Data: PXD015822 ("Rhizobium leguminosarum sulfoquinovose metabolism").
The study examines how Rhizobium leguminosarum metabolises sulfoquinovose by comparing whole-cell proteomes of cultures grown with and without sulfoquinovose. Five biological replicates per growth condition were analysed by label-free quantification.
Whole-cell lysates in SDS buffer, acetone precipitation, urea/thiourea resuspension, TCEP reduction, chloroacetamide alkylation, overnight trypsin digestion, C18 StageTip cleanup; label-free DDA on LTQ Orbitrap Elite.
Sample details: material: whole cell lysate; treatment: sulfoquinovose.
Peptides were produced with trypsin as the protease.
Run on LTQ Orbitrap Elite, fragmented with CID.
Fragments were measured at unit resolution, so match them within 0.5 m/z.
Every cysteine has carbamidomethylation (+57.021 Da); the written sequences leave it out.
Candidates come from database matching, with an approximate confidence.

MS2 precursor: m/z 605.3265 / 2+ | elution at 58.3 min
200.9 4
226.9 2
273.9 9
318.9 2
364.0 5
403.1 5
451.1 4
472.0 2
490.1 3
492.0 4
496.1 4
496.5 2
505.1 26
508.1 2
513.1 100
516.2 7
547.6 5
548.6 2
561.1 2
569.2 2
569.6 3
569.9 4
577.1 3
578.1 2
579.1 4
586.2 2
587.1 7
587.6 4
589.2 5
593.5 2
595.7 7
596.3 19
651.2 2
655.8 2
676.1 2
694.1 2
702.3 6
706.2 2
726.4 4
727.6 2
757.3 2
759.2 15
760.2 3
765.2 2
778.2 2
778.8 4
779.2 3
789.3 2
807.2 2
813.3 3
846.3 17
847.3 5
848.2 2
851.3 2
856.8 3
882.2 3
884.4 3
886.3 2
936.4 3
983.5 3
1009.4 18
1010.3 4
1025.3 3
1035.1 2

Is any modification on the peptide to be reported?
Modifications to report: none.

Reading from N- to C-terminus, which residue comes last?
Residue: arginine (R).

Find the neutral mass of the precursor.
Mass (neutral) 1208.638 Da, computed as (m/z − 1.00728) × 2.

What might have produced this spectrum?
1. SLYSGVSLEVR: 99%

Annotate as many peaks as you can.
200.9 [b2]; 273.9 [y2]; 364.0 [b3]; 403.1 [y3]; 451.1 [b4]; 490.1 [b5-H2O]; 505.1 [y9^2+]; 508.1 [b5]; 516.2 [y4]; 586.2 [y5-NH3]; 589.2 [b6-H2O]; 596.3 [prec-H2O^2+]; 676.1 [b7-H2O]; 694.1 [b7]; 702.3 [y6]; 759.2 [y7]; 760.2 [y7 isotope]; 789.3 [b8-H2O]; 846.3 [y8]; 847.3 [y8 isotope]; 936.4 [b9]; 1009.4 [y9]; 1010.3 [y9 isotope]

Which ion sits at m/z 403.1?
At m/z 403.1: y3, corresponding to the last 3 residues (EVR), charge 1+.

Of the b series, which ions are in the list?
b2, b3, b4, b5, b7 and b9.

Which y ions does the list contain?
y2, y3, y4, y6, y7, y8 and y9.